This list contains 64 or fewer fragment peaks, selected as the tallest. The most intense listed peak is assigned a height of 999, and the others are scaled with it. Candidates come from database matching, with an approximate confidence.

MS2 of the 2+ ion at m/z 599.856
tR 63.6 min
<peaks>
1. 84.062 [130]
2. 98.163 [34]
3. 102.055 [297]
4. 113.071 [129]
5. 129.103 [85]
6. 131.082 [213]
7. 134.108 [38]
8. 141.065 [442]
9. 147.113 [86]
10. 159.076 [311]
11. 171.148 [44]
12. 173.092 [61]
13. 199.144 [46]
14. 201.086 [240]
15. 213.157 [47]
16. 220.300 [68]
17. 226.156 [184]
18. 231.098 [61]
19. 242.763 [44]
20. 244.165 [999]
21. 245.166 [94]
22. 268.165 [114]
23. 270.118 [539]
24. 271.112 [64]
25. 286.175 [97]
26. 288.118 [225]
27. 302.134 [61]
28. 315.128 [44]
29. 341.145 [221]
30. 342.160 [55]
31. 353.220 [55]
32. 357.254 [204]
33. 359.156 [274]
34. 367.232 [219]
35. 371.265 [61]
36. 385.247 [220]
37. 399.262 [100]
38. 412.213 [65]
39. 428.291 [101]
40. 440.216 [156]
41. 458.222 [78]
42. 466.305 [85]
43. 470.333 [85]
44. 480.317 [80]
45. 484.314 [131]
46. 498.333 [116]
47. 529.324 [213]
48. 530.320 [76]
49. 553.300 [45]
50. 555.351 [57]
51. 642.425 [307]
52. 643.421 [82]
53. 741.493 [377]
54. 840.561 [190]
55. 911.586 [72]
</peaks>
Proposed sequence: GTEAVVLTALPK, 99%
PTMs: none
Elemental formula: C54H95N13O17
Theoretical neutral mass: 1197.6969 Da
Matched intensity: 69%
From protein: Large ribosomal subunit protein uL24 (rplX, P60629)
Species: Streptococcus pneumoniae
Neutral mass: 1197.697 Da
Residues the ladder does not order: G1-T2, L7-T8
Identified fragments: 102.06 -> E immonium | 129.10 -> y1-H2O+ | 131.08 -> a2+ | 141.07 -> b2-H2O+ | 147.11 -> y1+ | 159.08 -> b2+ | 171.15 -> internal VV-CO | 173.09 -> internal TA | 199.14 -> internal VV | 201.09 -> internal EA | 226.16 -> y2-H2O+ | 231.10 -> internal TE | 244.17 -> y2+ | 268.17 -> internal LTA-H2O | 286.18 -> internal LTA | 288.12 -> b3+ | 302.13 -> internal TEA | 341.15 -> b4-H2O+ | 357.25 -> y3+ | 359.16 -> b4+ | 385.25 -> internal VLTA | 399.26 -> internal LTAL | 428.29 -> y4+ | 440.22 -> b5-H2O+ | 458.22 -> b5+ | 642.43 -> y6+ | 741.49 -> y7+ | 840.56 -> y8+ | 911.59 -> y9+

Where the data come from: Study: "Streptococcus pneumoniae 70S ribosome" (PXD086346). Taxon: Streptococcus pneumoniae TIGR4. Experimental condition: strain: TIGR4; material: purified 70S ribosome; extract: in-gel trypsin digest, three gel slices. enzyme=trypsin. The mass spectrometer used for acquisition was Q Exactive HF.